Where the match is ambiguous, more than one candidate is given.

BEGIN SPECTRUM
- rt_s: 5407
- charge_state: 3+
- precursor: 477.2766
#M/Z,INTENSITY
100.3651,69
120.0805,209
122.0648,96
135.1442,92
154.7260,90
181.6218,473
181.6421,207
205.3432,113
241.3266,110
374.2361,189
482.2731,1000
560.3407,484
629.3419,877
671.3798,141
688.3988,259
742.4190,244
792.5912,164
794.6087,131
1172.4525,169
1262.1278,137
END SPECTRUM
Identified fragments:
482.27,b4
629.34,b5
560.34,y5
688.40,y6
742.42,b6
120.08,imm F
374.24,y3
671.38,y6-NH3
Proposed sequence: RLPDFLQSVNLK 90%
Modifications: none
Precursor mass error: -0.6 ppm
Share of listed intensity explained: 65%
Backbone bonds with an ion: 5 of 11
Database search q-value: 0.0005
Observed mass: 1428.808 Da
Order not fixed by the main ion series: R1-D4, S8-V9, N10-K12

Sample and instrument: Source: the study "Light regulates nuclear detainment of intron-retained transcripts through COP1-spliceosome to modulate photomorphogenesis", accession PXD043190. Material from Arabidopsis thaliana was analysed. The sample: genotype: DCS3 overexpression (HA tag); treatment: immunoprecipitation bait DCS3 (HA tag). Proteins were digested with trypsin. MS2 spectra: HCD, acquired on Orbitrap Fusion.